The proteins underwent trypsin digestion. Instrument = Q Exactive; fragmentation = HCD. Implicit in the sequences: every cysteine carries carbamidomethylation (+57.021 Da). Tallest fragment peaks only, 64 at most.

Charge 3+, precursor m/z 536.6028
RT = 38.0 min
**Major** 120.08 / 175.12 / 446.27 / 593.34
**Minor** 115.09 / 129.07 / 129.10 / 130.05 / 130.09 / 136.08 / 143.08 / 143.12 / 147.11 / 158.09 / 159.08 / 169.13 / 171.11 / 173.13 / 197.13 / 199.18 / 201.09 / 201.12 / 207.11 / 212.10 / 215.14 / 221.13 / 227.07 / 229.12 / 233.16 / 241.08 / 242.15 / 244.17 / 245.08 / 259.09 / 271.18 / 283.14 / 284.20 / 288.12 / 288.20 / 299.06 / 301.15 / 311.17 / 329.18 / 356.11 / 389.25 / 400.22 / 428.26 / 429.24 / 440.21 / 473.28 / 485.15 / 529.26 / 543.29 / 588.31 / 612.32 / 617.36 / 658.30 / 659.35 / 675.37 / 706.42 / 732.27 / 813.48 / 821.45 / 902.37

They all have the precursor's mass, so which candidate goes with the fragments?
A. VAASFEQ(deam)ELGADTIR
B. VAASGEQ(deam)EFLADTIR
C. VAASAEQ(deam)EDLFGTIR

C, VAASAEQ(deam)EDLFGTIR.

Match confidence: 0.98
Ions assigned: {"115.09": "int(AA-CO)", "120.08": "immonium F", "143.08": "int(AA)", "143.12": "a2", "158.09": "y1-NH3", "159.08": "int(AS)", "171.11": "b2", "175.12": "y1", "197.13": "int(TI-H2O)", "201.09": "int(AE)", "201.12": "int(DL-CO)", "215.14": "int(TI)", "227.07": "int(ED-H2O)", "229.12": "int(DL)", "241.08": "int(EQ(deam)-H2O)", "242.15": "b3", "245.08": "int(ED)", "259.09": "int(EQ(deam))", "271.18": "y2-NH3", "288.12": "int(SAE)", "288.20": "y2", "301.15": "int(AASA)", "311.17": "b4-H2O", "329.18": "b4", "389.25": "y3", "400.22": "b5", "428.26": "y4-H2O", "429.24": "y4-NH3", "446.27": "y4", "529.26": "b6", "593.34": "y5", "658.30": "b7", "706.42": "y6", "821.45": "y7", "902.37": "b9"}